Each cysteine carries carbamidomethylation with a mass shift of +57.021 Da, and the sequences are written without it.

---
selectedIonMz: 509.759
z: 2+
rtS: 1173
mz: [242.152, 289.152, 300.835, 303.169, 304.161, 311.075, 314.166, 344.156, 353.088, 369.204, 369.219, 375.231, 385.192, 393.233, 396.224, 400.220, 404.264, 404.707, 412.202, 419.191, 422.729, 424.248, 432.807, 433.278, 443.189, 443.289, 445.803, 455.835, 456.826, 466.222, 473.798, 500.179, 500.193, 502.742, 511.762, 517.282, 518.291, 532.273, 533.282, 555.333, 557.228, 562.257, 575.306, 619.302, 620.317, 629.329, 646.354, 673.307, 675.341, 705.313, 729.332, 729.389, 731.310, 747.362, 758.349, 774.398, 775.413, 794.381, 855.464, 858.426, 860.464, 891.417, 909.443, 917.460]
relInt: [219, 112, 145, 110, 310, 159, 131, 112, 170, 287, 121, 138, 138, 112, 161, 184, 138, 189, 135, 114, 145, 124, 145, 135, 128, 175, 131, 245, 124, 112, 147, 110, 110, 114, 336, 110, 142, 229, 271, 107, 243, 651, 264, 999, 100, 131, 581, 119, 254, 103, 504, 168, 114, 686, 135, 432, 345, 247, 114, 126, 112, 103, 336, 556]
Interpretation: TGLQSLDER
Confidence in the match: 0.99
Elemental formula: C41H71N13O17
Species: Caulobacter vibrioides
Neutral mass: 1017.503 Da
Order not fixed by the main ion series: E8-R9
Marked peaks:
304.161: y2
419.191: y3
532.273: y4
619.302: y5
747.362: y6
860.464: y7
917.460: y8
400.220: b4

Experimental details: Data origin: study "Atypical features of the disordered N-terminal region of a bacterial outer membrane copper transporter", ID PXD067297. The biological source of the sample is Caulobacter vibrioides NA1000. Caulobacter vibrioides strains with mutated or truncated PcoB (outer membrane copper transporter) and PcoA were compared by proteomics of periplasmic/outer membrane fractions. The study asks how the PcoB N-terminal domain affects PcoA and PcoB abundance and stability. Conditions of this sample: strain: NA1000; medium: PYE. The protease used was trypsin. Spectra from timsTOF Pro.